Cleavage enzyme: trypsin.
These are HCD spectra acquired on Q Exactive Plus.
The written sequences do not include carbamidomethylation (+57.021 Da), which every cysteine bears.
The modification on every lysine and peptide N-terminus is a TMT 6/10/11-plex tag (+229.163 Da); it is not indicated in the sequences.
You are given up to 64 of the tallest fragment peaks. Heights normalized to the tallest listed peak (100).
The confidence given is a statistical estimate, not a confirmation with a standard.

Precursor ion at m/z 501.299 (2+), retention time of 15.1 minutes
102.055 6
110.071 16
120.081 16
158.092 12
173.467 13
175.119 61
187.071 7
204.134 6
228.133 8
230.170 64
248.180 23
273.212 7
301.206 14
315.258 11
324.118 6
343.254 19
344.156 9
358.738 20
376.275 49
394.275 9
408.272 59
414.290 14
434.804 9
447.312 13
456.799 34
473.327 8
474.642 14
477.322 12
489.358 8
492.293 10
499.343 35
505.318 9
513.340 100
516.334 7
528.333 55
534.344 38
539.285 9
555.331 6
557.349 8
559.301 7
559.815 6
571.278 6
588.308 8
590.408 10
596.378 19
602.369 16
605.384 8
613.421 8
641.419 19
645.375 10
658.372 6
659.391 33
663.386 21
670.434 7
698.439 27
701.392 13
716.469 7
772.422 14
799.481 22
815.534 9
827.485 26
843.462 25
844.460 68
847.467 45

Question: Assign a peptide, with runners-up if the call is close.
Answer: {"ALNIGER": "secure, 99%"}

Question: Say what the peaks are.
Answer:
mz,ion
102.055,immonium E
158.092,y1-17
175.119,y1
230.170,intact tag
273.212,a1
301.206,b1
344.156,y3-17
414.290,b2
492.293,precursor-18^2+
528.333,b3
571.278,y5-17
588.308,y5
613.421,a4
641.419,b4
698.439,b5
701.392,y6
799.481,a6
827.485,b6

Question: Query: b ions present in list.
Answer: b1, b2, b3, b4, b5 and b6.